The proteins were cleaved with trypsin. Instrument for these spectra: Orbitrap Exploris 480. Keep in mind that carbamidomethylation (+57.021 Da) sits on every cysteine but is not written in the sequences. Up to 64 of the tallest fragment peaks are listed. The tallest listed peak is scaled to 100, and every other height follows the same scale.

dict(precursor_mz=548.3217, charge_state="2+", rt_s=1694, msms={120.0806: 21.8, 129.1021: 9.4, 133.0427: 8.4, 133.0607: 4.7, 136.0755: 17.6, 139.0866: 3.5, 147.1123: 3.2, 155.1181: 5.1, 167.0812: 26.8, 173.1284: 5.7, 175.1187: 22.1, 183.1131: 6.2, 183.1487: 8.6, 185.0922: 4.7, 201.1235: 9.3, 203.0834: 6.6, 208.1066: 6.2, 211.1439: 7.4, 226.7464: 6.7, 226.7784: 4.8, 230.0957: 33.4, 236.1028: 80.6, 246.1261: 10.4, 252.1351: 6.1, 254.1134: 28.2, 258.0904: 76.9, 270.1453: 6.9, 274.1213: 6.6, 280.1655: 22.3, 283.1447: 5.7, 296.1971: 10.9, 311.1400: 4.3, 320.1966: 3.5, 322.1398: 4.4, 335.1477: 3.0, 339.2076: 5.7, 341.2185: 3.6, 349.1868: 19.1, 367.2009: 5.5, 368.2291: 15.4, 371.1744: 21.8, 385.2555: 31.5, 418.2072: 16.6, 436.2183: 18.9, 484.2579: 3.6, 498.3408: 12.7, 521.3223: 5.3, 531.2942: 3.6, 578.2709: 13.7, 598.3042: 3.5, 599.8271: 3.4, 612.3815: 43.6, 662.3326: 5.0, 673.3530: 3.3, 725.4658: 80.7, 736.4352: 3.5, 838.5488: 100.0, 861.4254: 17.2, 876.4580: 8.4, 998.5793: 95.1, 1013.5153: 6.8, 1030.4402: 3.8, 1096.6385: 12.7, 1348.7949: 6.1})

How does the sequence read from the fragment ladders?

The precursor is at m/z 548.3217, its charge is 2+, and its neutral mass is 1094.629 Da.

We read the y series from the C-terminus, starting from water plus a proton (19.018):
y1 175.1187: +156.1009 = R
y3 385.2555: +210.1368 = a gap, perhaps L/I + P
y4 498.3408: +113.0853 = L/I
y5 612.3815: +114.0407 = N
y6 725.4658: +113.0843 = L/I
y7 838.5488: +113.0830 = L/I
y8 998.5793: +160.0305 = C(+57.02)
From the last y ion up to MH+: 97.06 = P

Reading from the N-terminal end, the b series starts at a proton (1.007):
b2 258.0904: +257.0831 = a gap, perhaps C(+57.02) + P, or E + Q
b3 371.1744: +113.0840 = L/I
b4 484.2579: +113.0835 = L/I
b5 598.3042: +114.0463 = N

Reading, N- to C-terminus: PCLLNL<210.1368>R (unresolved stretches are given as masses). Read L as L or I.

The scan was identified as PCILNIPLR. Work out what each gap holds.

210.1368 Da is PL, whose residues add up to 210.137.
Its calculated mass is 1094.627 Da, and the precursor gives 1094.629.

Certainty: 0.99
Peak labels:
* 838.55 = y7
* 998.58 = y8
* 725.47 = y6
* 258.09 = b2
* 612.38 = y5
* 230.10 = a2
* 385.26 = y3
* 175.12 = y1
* 371.17 = b3
* 368.23 = y3-NH3
* 498.34 = y4
* 246.13 = int. CI-CO
* 183.15 = int. IP-CO
* 133.04 = imm(C(cam))
* 211.14 = int. IP
* 274.12 = int. CI
* 341.22 = int. ILN
* 484.26 = b4
* 598.30 = b5